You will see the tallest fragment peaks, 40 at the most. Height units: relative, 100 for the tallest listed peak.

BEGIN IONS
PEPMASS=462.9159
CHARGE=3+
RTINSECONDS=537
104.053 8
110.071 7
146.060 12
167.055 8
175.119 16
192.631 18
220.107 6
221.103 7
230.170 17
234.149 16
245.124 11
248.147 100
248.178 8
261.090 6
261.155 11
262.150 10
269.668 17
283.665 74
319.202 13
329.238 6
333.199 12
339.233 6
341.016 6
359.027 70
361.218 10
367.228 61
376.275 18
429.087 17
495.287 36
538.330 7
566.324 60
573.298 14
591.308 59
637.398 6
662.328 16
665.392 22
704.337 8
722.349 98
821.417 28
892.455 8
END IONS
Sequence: (tmt)-HQAVMETVSR 99%
Mods: a TMT 6/10/11-plex tag on the N-terminus
Monoisotopic mass: 1385.7288 Da
Explained intensity: 73%
Bond coverage: 8 of 9
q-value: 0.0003
Organism: Chaetomium thermophilum
Observed mass: 1385.726 Da
Order taken from the database: E6-T7
Annotation: 175.119: y1, 262.150: y2, 361.218: y3, 591.308: y5, 722.349: y6, 821.417: y7, 892.455: y8, 367.228: b1, 495.287: b2, 248.147: b2²⁺, 566.324: b3, 283.665: b3²⁺, 665.392: b4, 333.199: b4²⁺, 245.124: y2-NH3, 573.298: y5-H2O, 704.337: y6-H2O, 339.233: a1, 538.330: a3, 637.398: a4, 261.090: internal-ME, 104.053: immonium M, 110.071: immonium H, 230.170: intact tag

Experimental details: Organism(s): Thermochaetoides thermophila. The sample: strain: CGMCC 3.17990; material: mycelium; medium: CCM medium; time: 3 days growth; temperature: 30, 50 and 55 °C mixed in one TMT set; fraction: 4. Digestion protease: trypsin. Acquisition: HCD on Q Exactive Plus.